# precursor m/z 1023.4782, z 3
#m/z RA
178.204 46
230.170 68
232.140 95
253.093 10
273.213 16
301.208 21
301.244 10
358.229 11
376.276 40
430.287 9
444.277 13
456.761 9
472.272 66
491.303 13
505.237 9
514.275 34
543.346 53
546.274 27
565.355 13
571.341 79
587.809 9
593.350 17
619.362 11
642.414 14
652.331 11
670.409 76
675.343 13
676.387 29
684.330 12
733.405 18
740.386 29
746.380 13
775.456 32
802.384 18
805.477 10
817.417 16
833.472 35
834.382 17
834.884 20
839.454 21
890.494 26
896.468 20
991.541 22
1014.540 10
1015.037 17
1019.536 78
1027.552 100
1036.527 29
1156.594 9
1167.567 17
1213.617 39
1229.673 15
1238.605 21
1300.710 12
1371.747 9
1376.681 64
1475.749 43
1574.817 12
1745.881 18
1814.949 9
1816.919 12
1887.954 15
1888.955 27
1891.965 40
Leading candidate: [TMT6plex]-VTYM[Oxidation]VHDFEEGGGVAM[Oxidation]GMYNQDK[TMT6plex]
Conf.: 70%
Alternative assignments: [TMT6plex]-VTYM[Oxidation]VHDFEEGGGVAMGM[Oxidation]YNQDK[TMT6plex] (30%)
Protein: Isocitrate dehydrogenase [NADP] cytoplasmic (Idh1, O88844) | Residues: 165-187 | Taxon: Mus musculus
Annotation (best match): 376.276 -> y1, 491.303 -> y2, 619.362 -> y3, 733.405 -> y4, 896.468 -> y5, 430.287 -> b2, 593.350 -> b3, 740.386 -> b4, 839.454 -> b5, 546.274 -> b7++, 1238.605 -> b8, 684.330 -> b9++, 834.382 -> b13++, 1167.567 -> y8-CH4SO, 676.387 -> b4-CH4SO, 775.456 -> b5-CH4SO, 301.244 -> a1, 565.355 -> a3, 230.170 -> tag ion, 834.884 -> b13++ M+1
Probably co-isolated: [TMT6plex]-AGNVVYGEPIAAGLGTDGR (2+, m/z 1023.54): 232.140 -> y2, 358.229 -> b2, 472.272 -> b3, 505.237 -> y5, 571.341 -> b4, 670.409 -> b5, 675.343 -> y7, 746.380 -> y8, 817.417 -> y9, 833.472 -> b6, 890.494 -> b7, 1019.536 -> b8, 1027.552 -> y11, 1156.594 -> y12, 1213.617 -> y13, 1229.673 -> b10, 1300.710 -> b11, 1371.747 -> b12, 1376.681 -> y14, 1475.749 -> y15, 1574.817 -> y16, 1745.881 -> y18, 1814.949 -> b17

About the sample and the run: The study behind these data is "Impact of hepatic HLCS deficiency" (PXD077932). The biological source of the sample is Mus musculus. Recorded for this sample: run type: fraction series; material: liver; genotype: Hlcs floxed; time: 24 h fasted; tmt mix: eGFP-injected control and iCre-injected Hlcs liver knockout; fraction: 14. For digestion, trypsin was used. Fragment spectra were generated by HCD and measured on Orbitrap Fusion Lumos.